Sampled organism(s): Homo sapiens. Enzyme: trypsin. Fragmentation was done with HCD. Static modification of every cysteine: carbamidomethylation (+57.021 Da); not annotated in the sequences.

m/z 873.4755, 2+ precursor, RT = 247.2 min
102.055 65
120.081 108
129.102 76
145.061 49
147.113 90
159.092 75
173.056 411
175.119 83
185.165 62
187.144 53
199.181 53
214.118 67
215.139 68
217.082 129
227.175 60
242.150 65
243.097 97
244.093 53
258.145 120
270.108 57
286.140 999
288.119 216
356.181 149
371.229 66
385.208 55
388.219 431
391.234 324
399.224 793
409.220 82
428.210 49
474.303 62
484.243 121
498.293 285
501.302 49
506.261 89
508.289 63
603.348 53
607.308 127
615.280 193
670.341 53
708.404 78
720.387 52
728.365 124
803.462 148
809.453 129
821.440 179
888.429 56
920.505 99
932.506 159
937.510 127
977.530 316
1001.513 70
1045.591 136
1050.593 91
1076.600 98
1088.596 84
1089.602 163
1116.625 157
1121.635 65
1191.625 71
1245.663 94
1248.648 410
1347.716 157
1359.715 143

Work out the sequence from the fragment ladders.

Neutral precursor mass: 1744.936 Da, from m/z 873.4755 at charge 2+.

Stepping through the y ions from the C-terminus, beginning from water plus a proton (19.018):
y1 147.113: +128.095 = K
y3 391.234: +244.121 = a mass that would fit F + P, or L/I + M
y4 506.261: +115.027 = D
y5 607.308: +101.047 = T
y6 720.387: +113.079 = L/I
y7 821.440: +101.053 = T
y8 920.505: +99.065 = V
y9 977.530: +57.025 = G
y10 1076.600: +99.070 = V
y11 1191.625: +115.025 = D
y12 1248.648: +57.023 = G
y13 1347.716: +99.068 = V
Interval from the last y ion to the full peptide (MH+): 398.23 = a gap, left open

b ions in order from the N-terminus, measured from a proton (1.007):
b 173.056: +172.049 = a mass that would fit D + G
b 286.140: +113.084 = L/I
b 399.224: +113.084 = L/I
b 498.293: +99.069 = V
b 670.341: +172.048 = a mass that would fit D + G

Sequence with mass gaps: [gap 172.049]LLVGDVGVTLTD[gap 244.121]K. L = Leu or Ile.

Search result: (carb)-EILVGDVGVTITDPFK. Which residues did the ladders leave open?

(carb)-E accounts for the 172.049 gap (calc. 172.048).
PF accounts for the 244.121 gap (calc. 244.121).
The whole peptide comes to 1744.925 Da, against 1744.936 measured.

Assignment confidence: very high, 99%
Peak identities: imm E 102.06 | imm F 120.08 | y(1)-H2O+ 129.10 | a(1)+ 145.06 | y(1)+ 147.11 | b(1)+ 173.06 | internal-TI-CO 187.14 | internal-IL-CO 199.18 | internal-TI 215.14 | internal-TD 217.08 | internal-IL 227.18 | a(2)+ 258.15 | b(2)+ 286.14 | a(3)+ 371.23 | internal-LVGD 385.21 | y(3)+ 391.23 | b(3)+ 399.22 | b(4)+ 498.29 | y(4)+ 506.26 | y(5)+ 607.31 | b(6)+ 670.34 | y(6)+ 720.39 | y(7)+ 821.44 | y(8)+ 920.51 | y(9)+ 977.53 | y(10)+ 1076.60 | y(11)+ 1191.63 | y(12)+ 1248.65 | y(13)+ 1347.72